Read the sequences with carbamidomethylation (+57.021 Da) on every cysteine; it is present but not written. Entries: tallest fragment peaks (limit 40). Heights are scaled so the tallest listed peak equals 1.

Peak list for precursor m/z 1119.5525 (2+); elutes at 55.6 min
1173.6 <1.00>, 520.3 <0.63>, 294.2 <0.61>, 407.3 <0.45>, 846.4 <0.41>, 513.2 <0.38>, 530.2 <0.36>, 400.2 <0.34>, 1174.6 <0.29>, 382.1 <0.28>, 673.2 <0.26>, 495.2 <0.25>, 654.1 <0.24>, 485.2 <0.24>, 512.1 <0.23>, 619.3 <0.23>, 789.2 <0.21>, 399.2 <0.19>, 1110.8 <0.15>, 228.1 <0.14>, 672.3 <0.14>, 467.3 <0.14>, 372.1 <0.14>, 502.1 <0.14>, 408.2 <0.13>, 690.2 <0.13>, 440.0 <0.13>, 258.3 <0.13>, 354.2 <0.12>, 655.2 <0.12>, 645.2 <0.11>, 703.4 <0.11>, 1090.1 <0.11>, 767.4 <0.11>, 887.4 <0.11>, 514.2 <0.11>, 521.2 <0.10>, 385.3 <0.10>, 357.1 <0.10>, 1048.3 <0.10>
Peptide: GSGTNLCGGTCPTEGGLVLLFK
ID confidence: fairly confident
PTMs: only the fixed ones
Theoretical neutral mass: 2237.0820 Da
Matched intensity: 67%
Bonds covered: 8 of 21
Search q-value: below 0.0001
From protein: Glycolate oxidase subunit GlcD (glcD, P94535)
Residues: 71-92
Precursor neutral mass: 2237.090 Da
Assigned peaks:
y11 1173.6
y4 520.3
y2 294.2
y3 407.3
y8 846.4
b6-NH3 513.2
b6 530.2
b5-NH3 400.2
y11 iso1 1174.6
b7-NH3 673.2
y5 619.3
b5-H2O 399.2
precursor-H2O++ 1110.8
b7-H2O 672.3
a6 502.1
y3 iso1 408.2
b7 690.2
b10-H2O 887.4
b6-NH3 iso1 514.2
y4 iso1 521.2
b11-NH3 1048.3

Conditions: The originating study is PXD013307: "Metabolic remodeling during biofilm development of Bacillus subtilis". The sample comes from Bacillus subtilis subsp. subtilis NCIB 3610 = ATCC 6051 = DSM 10. The protein sample was treated with trypsin for digestion. How were the ions fragmented? By HCD. Expect fragment mass errors of up to 0.5 m/z.